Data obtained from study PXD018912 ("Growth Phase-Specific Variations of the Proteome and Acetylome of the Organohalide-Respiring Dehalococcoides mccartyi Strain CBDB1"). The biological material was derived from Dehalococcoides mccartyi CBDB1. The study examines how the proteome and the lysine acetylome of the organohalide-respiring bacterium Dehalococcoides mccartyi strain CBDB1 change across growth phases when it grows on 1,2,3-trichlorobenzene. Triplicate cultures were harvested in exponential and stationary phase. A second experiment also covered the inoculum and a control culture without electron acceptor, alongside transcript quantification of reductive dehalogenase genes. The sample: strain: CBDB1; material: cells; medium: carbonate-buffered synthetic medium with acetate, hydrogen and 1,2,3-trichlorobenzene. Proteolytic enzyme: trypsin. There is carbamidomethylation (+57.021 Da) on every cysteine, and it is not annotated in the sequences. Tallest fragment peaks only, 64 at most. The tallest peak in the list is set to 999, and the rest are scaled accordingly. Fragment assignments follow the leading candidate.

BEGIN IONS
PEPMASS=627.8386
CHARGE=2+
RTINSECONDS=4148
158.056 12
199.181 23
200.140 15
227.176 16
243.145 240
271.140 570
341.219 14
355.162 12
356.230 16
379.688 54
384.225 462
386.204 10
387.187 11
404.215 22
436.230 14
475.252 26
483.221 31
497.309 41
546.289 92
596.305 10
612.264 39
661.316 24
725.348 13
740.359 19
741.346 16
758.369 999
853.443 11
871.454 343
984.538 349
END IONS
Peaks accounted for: 404.215 y3 +QEK | 475.252 y4 +A | 546.289 y5 +A | 661.316 y6 +D | 758.369 y7 +P | 379.688 y7^2 | 871.454 y8 +I | 436.230 y8^2 | 984.538 y9 +I | 158.056 b2 +[Carbamyl]-GG | 271.140 b3 +I | 384.225 b4 +I | 497.309 b5 +I | 386.204 y3-H2O | 387.187 y3-NH3 | 740.359 y7-H2O | 741.346 y7-NH3 | 853.443 y8-H2O | 243.145 a3 | 356.230 a4 | 199.181 int II-CO | 227.176 int II | 355.162 int PDAA | 483.221 int PDAAQ | 612.264 int PDAAQE
Possible identities:
- [Carbamyl]-GGIIIPDAAQEK (prob. 90%)
Mods: carbamylation on the N-terminus | Formula: C54H91N15O19 | Precursor mass error: +0.9 ppm | Backbone bonds with an ion: 8 of 11 | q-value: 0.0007 | Source protein: Co-chaperonin GroES (groES, A0A916KN43) | Protein positions: 25-36 | Species: Dehalococcoides mccartyi | Observed mass: 1253.663 Da